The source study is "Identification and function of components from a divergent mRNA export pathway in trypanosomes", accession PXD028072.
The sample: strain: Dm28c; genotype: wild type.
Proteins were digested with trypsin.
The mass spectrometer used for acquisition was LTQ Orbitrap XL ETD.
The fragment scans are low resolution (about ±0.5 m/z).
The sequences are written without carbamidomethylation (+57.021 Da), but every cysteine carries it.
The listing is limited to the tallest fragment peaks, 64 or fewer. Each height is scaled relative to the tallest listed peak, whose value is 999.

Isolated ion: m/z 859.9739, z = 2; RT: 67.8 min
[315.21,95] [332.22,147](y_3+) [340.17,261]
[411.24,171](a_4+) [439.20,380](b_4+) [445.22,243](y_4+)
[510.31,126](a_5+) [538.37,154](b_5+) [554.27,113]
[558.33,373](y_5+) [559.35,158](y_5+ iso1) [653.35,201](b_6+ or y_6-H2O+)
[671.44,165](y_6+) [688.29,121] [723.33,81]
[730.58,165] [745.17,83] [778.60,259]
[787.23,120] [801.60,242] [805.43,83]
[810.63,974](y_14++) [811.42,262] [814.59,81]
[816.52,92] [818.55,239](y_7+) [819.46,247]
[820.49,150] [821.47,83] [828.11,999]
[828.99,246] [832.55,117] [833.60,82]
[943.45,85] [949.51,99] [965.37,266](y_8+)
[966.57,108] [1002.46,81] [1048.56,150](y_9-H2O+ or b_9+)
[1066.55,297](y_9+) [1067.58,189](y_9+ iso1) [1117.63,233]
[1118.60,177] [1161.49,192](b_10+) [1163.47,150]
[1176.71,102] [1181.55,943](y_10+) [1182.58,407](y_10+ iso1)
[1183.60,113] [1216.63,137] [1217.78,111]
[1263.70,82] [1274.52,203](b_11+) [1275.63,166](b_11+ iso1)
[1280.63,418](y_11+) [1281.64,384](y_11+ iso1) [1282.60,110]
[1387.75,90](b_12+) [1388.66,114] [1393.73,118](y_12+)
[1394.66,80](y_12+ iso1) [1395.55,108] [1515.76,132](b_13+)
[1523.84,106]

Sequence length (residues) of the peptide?
Its length is 15 residues.

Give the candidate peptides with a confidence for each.
VPELVDTM[+15.9949]FLLLQGK [99%]

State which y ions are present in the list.
y3, y4, y5, y6, y7, y8, y9, y10, y11, y12 and y14.

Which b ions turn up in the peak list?
b4, b5, b10, b11, b12 and b13.

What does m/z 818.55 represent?
What appears at m/z 818.55 is y_7+, namely the last 7 residues (FLLLQGK), charge 1+.

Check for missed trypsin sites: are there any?
None present.